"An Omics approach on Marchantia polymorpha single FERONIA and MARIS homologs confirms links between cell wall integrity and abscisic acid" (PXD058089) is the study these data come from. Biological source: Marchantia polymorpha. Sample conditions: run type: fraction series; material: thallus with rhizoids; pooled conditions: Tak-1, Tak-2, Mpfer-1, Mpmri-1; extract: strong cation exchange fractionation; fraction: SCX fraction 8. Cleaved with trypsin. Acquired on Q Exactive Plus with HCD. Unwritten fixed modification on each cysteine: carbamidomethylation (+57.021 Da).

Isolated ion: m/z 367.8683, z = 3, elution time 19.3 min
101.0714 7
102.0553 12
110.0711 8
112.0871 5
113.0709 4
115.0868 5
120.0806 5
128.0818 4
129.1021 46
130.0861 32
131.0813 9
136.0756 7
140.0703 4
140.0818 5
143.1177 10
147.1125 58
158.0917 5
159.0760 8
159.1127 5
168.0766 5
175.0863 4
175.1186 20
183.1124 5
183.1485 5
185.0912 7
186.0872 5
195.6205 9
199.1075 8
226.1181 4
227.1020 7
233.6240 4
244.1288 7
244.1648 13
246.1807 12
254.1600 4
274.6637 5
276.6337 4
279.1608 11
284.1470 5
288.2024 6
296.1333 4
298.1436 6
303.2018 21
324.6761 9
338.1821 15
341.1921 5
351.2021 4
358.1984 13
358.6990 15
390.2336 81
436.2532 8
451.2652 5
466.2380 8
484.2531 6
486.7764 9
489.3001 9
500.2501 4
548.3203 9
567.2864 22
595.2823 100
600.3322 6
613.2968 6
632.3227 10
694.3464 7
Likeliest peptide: ETRPEVSGVK (firm, 99%)
Theoretical neutral mass: 1100.5826 Da
Mass error: +0.4 ppm
Share of listed intensity explained: 63%
Explained peaks:
595.2823,b_5-H2O
390.2336,y_4
147.1125,y_1
129.1021,y_1-H2O
130.0861,y_1-NH3
303.2018,y_3
358.1984,y_7++
102.0553,a_1
246.1807,y_2
489.3001,y_5
195.6205,y_4++
486.7764,y_9++
466.2380,b_4-H2O
199.1075,internal-PE-CO
436.2532,y_8++
694.3464,b_6-H2O
227.1020,internal-PE
244.1288,internal-VSG
613.2968,b_5
298.1436,b_5-H2O++
600.3322,y_6-H2O
484.2531,b_4
112.0871,imm. R-NH3
233.6240,b_4-H2O++
226.1181,internal-VSG-H2O
254.1600,internal-RP